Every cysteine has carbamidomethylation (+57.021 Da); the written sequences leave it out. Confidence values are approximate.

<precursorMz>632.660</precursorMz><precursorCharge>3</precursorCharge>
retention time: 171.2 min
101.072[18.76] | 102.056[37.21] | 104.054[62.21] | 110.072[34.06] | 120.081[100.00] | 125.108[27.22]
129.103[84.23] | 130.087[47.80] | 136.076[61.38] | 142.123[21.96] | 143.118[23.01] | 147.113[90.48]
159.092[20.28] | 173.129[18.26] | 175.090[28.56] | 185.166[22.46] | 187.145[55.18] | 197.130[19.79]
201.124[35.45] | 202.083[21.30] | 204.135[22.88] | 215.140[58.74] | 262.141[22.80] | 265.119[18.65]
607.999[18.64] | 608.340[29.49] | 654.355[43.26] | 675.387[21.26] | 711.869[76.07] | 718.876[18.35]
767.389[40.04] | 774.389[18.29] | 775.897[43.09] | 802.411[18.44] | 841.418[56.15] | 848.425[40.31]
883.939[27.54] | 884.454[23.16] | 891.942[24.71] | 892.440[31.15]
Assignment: ITMQN(+0.98)LNDRLASYLDK, tentative, 45% / LTMQN(+0.98)LNDRLASYLDK, tentative, 45% / none of these, speculative, 10%
What each peak is (top candidate):
147.113 y(1)
262.141 y(2)
654.355 y(11)^2
711.869 y(12)^2
775.897 y(13)^2
841.418 y(14)^2
891.942 y(15)^2
215.140 b(2)
129.103 y(1)-H2O
130.087 y(1)-NH3
767.389 y(13)-NH3^2
197.130 b(2)-H2O
187.145 a(2)
101.072 Imm-Q
104.054 Imm-M
136.076 Imm-Y
892.440 y(15)^2 iso1

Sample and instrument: Sample source (organism): Homo sapiens. Sample details: material: colorectal tissue, microdissected cells (FFPE); clinical group: normal mucosa. Proteins were digested with trypsin. Fragmentation was done with HCD.